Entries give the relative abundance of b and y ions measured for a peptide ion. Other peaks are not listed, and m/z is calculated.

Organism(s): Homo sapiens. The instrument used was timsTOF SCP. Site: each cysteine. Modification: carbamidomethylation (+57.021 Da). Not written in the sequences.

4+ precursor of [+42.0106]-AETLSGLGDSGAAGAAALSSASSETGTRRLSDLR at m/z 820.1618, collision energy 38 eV
[243.098, 35.4] <b2>
[288.203, 69.0] <y2>
[302.177, 26.9] <y5++>
[344.145, 100.0] <b3>
[457.229, 50.2] <b4>
[490.262, 13.0] <y4>
[537.312, 26.9] <y9++>
[544.261, 48.4] <b5>
[587.836, 27.8] <y10++>
[601.283, 32.3] <b6>
[603.346, 17.0] <y5>
[695.873, 23.3] <y12++>
[714.367, 28.7] <b7>
[739.390, 42.2] <y13++>
[771.388, 14.8] <b8>
[774.908, 21.1] <y14++>
[818.424, 23.8] <y15++>
[861.940, 39.0] <y16++>
[886.415, 31.4] <b9>
[918.482, 12.6] <y17++>
[954.001, 31.8] <y18++>
[989.519, 24.2] <y19++>
[1025.038, 21.5] <y20++>
[1053.549, 17.5] <y21++>
[1153.096, 25.6] <y24++>

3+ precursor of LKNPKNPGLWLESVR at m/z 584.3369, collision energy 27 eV
[274.187, 8.1] <y2>
[356.229, 20.2] <b3>
[361.219, 70.2] <y3>
[395.216, 37.9] <y6++>
[451.758, 60.5] <y7++>
[481.793, 63.7] <b9++>
[490.262, 66.9] <y4>
[528.795, 52.4] <y9++>
[574.832, 45.2] <b10++>
[581.377, 16.1] <b5>
[603.346, 100.0] <y5>
[631.374, 38.7] <b11++>
[695.420, 8.9] <b6>
[698.391, 76.6] <y12++>
[739.412, 37.1] <b13++>
[755.412, 89.5] <y13++>
[789.425, 62.9] <y6>
[849.494, 7.3] <b8>
[902.509, 17.7] <y7>
[959.531, 36.3] <y8>
[962.578, 38.7] <b9>
[1056.584, 16.1] <y9>
[1170.627, 8.1] <y10>

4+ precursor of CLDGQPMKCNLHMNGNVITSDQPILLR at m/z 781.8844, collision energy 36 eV
[288.203, 26.2] <y2>
[306.216, 19.4] <y5++>
[389.149, 29.0] <b3>
[401.287, 49.2] <y3>
[427.758, 36.5] <y7++>
[446.170, 22.6] <b4>
[514.371, 18.7] <y4>
[521.798, 36.5] <y9++>
[574.229, 10.3] <b5>
[611.424, 91.7] <y5>
[684.896, 21.4] <y12++>
[727.820, 15.1] <b12++>
[739.482, 25.4] <y6>
[793.341, 23.0] <b13++>
[802.322, 23.4] <b7>
[850.362, 27.0] <b14++>
[854.509, 30.6] <y7>
[878.873, 19.0] <b15++>
[935.894, 40.5] <b16++>
[941.541, 14.7] <y8>
[985.429, 100.0] <b17++>
[1041.971, 20.2] <b18++>
[1042.589, 17.5] <y9>
[1092.495, 18.2] <b19++>
[1155.673, 18.2] <y10>

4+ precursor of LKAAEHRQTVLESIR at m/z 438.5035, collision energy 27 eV
[375.235, 71.4] <y3>
[504.278, 100.0] <y4>
[518.288, 89.0] <b9++>
[617.362, 72.5] <y5>
[716.430, 60.4] <y6>
[719.892, 56.1] <y12++>
[755.410, 68.1] <y13++>
[934.522, 68.1] <b8>

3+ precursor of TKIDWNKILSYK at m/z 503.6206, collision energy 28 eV
[343.234, 49.0] <b3>
[376.239, 67.3] <y6++>
[397.208, 59.6] <y3>
[458.261, 54.8] <b4>
[500.285, 29.8] <b8++>
[510.292, 57.7] <y4>
[526.300, 100.0] <y8++>
[556.827, 50.0] <b9++>
[583.814, 72.1] <y9++>
[600.343, 25.0] <b10++>
[623.376, 48.1] <y5>
[640.356, 49.0] <y10++>
[644.340, 47.1] <b5>
[704.403, 30.8] <y11++>
[751.471, 9.6] <y6>
[758.383, 9.6] <b6>
[865.514, 27.9] <y7>
[1166.620, 10.6] <y9>

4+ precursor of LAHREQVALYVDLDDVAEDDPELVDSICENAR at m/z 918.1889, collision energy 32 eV
[360.199, 100.0] <y3>
[425.198, 26.4] <y7++>
[453.251, 13.5] <b8++>
[478.288, 18.0] <b4>
[489.242, 25.3] <y4>
[509.793, 55.6] <b9++>
[532.245, 57.9] <y9++>
[591.325, 32.0] <b10++>
[640.859, 39.3] <b11++>
[649.272, 27.0] <y5>
[698.373, 24.2] <b12++>
[701.835, 27.0] <y12++>
[735.390, 30.3] <b6>
[762.356, 30.3] <y6>
[816.862, 26.4] <y14++>
[834.458, 23.6] <b7>
[849.388, 32.0] <y7>
[869.942, 21.4] <b15++>
[905.495, 16.9] <b8>
[919.476, 70.2] <b16++>
[964.415, 24.7] <y8>
[966.436, 48.9] <y17++>
[1018.579, 30.9] <b9>
[1063.484, 5.6] <y9>
[1134.543, 62.9] <b20++>
[1176.568, 22.5] <y10>
[1395.738, 22.5] <b12>

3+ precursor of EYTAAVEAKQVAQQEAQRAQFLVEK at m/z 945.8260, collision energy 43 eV
[276.155, 18.9] <y2>
[293.113, 41.7] <b2>
[375.224, 63.8] <y3>
[394.161, 66.9] <b3>
[465.198, 45.7] <b4>
[488.308, 41.7] <y4>
[536.235, 100.0] <b5>
[635.304, 31.5] <b6>
[635.376, 57.5] <y5>
[659.859, 63.8] <y11++>
[923.453, 41.7] <b17++>

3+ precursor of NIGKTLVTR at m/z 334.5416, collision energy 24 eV
[276.167, 38.6] <y2>
[375.235, 100.0] <y3>
[387.745, 36.6] <y7++>
[488.319, 45.8] <y4>
[589.367, 33.3] <y5>
[774.483, 22.2] <y7>

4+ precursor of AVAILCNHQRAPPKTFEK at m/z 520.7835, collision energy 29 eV
[242.150, 76.6] <b3>
[276.155, 56.4] <y2>
[355.234, 40.3] <b4>
[375.213, 84.7] <y6++>
[423.224, 62.9] <y3>
[524.271, 62.9] <y4>
[537.309, 41.1] <y9++>
[601.338, 100.0] <y10++>
[628.349, 59.7] <b6>
[666.354, 47.6] <b12++>
[669.867, 33.1] <y11++>
[726.889, 41.1] <y12++>
[742.392, 16.1] <b7>
[749.419, 50.8] <y6>
[778.928, 46.0] <b14++>
[806.904, 47.6] <y13++>
[846.472, 26.6] <y7>
[863.446, 35.5] <y14++>
[919.988, 36.3] <y15++>
[955.507, 45.2] <y16++>
[1073.610, 21.0] <y9>
[1163.610, 17.7] <b10>

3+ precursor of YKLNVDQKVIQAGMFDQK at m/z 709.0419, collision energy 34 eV
[275.171, 74.5] <y2>
[292.166, 57.5] <b2>
[390.198, 17.7] <y3>
[398.687, 37.6] <y7++>
[405.250, 19.9] <b3>
[495.274, 14.9] <b8++>
[519.293, 29.1] <b4>
[601.351, 32.6] <b10++>
[618.361, 24.8] <b5>
[632.840, 63.1] <y11++>
[665.380, 100.0] <b11++>
[700.898, 33.3] <b12++>
[725.329, 44.0] <y6>
[729.409, 28.4] <b13++>
[754.382, 22.7] <y13++>
[796.366, 39.0] <y7>
[861.446, 17.7] <b7>
[917.480, 58.2] <y16++>
[924.424, 42.6] <y8>
[981.527, 27.7] <y17++>
[989.541, 12.8] <b8>
[1037.508, 34.0] <y9>
[1136.577, 20.6] <y10>

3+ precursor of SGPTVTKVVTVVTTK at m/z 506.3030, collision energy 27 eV
[324.700, 47.9] <y6++>
[336.190, 62.2] <b7++>
[349.208, 100.0] <y3>
[448.277, 41.2] <y4>
[538.340, 56.3] <y10++>
[543.277, 16.8] <b6>
[547.345, 74.8] <y5>
[587.874, 39.5] <y11++>
[638.398, 65.5] <y12++>
[648.393, 31.1] <y6>
[671.372, 34.4] <b7>
[686.924, 31.9] <y13++>
[747.461, 45.4] <y7>
[770.441, 53.8] <b8>
[846.529, 10.1] <y8>
[974.624, 40.3] <y9>